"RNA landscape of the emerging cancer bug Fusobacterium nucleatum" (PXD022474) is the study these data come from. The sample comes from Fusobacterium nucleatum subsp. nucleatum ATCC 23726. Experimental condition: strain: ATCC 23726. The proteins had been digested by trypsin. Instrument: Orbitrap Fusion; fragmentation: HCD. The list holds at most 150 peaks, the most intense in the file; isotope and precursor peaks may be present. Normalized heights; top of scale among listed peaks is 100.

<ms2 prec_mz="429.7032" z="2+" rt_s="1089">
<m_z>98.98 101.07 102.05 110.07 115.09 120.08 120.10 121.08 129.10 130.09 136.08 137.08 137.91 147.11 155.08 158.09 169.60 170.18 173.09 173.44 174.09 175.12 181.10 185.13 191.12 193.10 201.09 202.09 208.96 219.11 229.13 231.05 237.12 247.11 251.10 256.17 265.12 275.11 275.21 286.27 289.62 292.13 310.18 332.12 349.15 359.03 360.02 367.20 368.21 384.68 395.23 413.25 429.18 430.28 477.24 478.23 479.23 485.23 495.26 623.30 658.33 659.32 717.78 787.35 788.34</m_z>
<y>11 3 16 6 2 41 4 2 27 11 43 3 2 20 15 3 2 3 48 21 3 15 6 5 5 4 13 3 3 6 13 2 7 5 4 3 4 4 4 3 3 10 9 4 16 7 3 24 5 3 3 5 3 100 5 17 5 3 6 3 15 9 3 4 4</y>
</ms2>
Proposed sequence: AEYQGYK
Conf.: 99%
Calculated mass: 857.3919 Da
Precursor mass error: -0.1 ppm
Explained intensity: 43%
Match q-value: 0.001
Species: Fusobacterium nucleatum
Neutral mass: 857.392 Da
Stretches of unproven order: none
Labelled peaks:
y1: 147.11
y2: 310.18
y3: 367.20
y4: 495.26
y5: 658.33
y6: 787.35
b2: 201.09
y1-H2O: 129.10
y1-NH3: 130.09
y4-NH3: 478.23
a2: 173.09
YQG internal: 349.15
immonium Q: 101.07
immonium E: 102.05
immonium Y: 136.08
immonium Y 13C: 137.08
a2 13C: 174.09
y3 13C: 368.21